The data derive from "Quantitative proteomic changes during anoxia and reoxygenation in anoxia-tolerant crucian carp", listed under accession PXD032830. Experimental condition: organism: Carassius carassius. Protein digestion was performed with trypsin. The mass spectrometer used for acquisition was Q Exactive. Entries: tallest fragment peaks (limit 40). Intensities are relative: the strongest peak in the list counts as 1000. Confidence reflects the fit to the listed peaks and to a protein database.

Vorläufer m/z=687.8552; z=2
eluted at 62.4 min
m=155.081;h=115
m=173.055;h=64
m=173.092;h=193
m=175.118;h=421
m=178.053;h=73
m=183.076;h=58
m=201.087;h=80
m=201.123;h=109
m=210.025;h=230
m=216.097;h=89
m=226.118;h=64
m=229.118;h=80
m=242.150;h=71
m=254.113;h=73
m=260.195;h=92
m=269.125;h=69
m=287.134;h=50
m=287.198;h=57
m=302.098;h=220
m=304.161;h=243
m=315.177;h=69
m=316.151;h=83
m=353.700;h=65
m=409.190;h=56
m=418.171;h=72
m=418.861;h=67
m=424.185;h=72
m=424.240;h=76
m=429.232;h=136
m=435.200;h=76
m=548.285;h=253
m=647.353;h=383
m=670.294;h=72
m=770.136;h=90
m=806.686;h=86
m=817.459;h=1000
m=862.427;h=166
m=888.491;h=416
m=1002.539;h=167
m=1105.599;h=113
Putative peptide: EAATNAGLVIMER
Confidence in the match: toss-up, 50%
Runners-up: EAATNAGLVLMER (toss-up, 50%)
Measured neutral mass: 1373.696 Da
Peak identities (top candidate):
m=155.081;h=115 (n/a)
m=173.055;h=64 (n/a)
m=173.092;h=193 (a(2))
m=175.118;h=421 (y(1))
m=178.053;h=73 (n/a)
m=183.076;h=58 (b(2)-H2O)
m=201.087;h=80 (b(2))
m=201.123;h=109 (n/a)
m=210.025;h=230 (n/a)
m=216.097;h=89 (internal-TN)
m=226.118;h=64 (n/a)
m=229.118;h=80 (n/a)
m=242.150;h=71 (internal-AGL)
m=254.113;h=73 (b(3)-H2O)
m=260.195;h=92 (n/a)
m=269.125;h=69 (n/a)
m=287.134;h=50 (y(2)-NH3)
m=287.198;h=57 (n/a)
m=302.098;h=220 (n/a)
m=304.161;h=243 (y(2))
m=315.177;h=69 (n/a)
m=316.151;h=83 (n/a)
m=353.700;h=65 (n/a)
m=409.190;h=56 (n/a)
m=418.171;h=72 (y(3)-NH3)
m=418.861;h=67 (n/a)
m=424.185;h=72 (n/a)
m=424.240;h=76 (n/a)
m=429.232;h=136 (n/a)
m=435.200;h=76 (y(3))
m=548.285;h=253 (y(4))
m=647.353;h=383 (y(5))
m=670.294;h=72 (n/a)
m=770.136;h=90 (n/a)
m=806.686;h=86 (n/a)
m=817.459;h=1000 (y(7))
m=862.427;h=166 (n/a)
m=888.491;h=416 (y(8))
m=1002.539;h=167 (y(9))
m=1105.599;h=113 (n/a)